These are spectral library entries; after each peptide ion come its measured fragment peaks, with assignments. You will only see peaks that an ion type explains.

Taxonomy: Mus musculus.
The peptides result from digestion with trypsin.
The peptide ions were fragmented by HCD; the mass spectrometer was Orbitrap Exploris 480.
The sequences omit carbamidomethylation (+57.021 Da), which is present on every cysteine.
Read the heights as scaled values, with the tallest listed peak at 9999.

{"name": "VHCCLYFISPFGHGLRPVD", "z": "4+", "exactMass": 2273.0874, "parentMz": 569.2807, "ions": {"1181.61": [1302, "y11"], "1094.58": [1745, "y10"], "997.53": [903, "y9"], "850.46": [2137, "y8"], "833.34": [2541, "b6"], "793.43": [1014, "y7"], "721.39": [2252, "y13^2+"], "670.28": [3730, "b5"], "656.38": [1959, "y6"], "647.85": [2207, "y12^2+"], "642.29": [821, "a5"], "591.31": [7431, "y11^2+"], "557.20": [2257, "b4"], "547.79": [6987, "y10^2+"], "499.27": [1119, "y9^2+"], "201.12": [1173, "IS internal"], "173.13": [1235, "IS-CO internal"], "136.08": [8554, "imm Y"], "120.08": [9999, "imm F"], "110.07": [798, "imm H"]}}
Probability correct: 0.99

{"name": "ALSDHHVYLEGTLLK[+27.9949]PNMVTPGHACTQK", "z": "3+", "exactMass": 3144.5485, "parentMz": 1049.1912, "ions": {"1705.91": [3191, "b15"], "1596.78": [871, "y14"], "1549.81": [1942, "b14"], "1440.68": [9999, "y13"], "1436.72": [1084, "b13"], "1423.65": [704, "y13-NH3"], "1422.66": [565, "y13-H2O"], "1323.63": [854, "b12"], "1305.62": [839, "b12-H2O"], "1229.58": [765, "y11"], "1165.56": [1029, "b10"], "1098.54": [1567, "y10"], "1036.51": [863, "b9"], "999.47": [3645, "y9"], "923.44": [620, "b8"], "898.42": [5414, "y8"], "853.45": [2964, "b15^2+"], "798.88": [1196, "y14^2+"], "775.41": [1359, "b14^2+"], "760.38": [1305, "b7"], "720.84": [5219, "y13^2+"], "718.86": [2215, "b13^2+"], "709.86": [2573, "b13-H2O^2+"], "662.32": [3354, "b12^2+"], "661.31": [685, "b6"], "653.32": [4299, "b12-H2O^2+"], "611.80": [737, "b11^2+"], "500.24": [608, "y9^2+"], "449.71": [577, "y8^2+"], "442.21": [617, "PNMV internal"], "343.14": [1422, "PNM internal"], "212.10": [1305, "PN internal"]}}
Probability correct: 0.90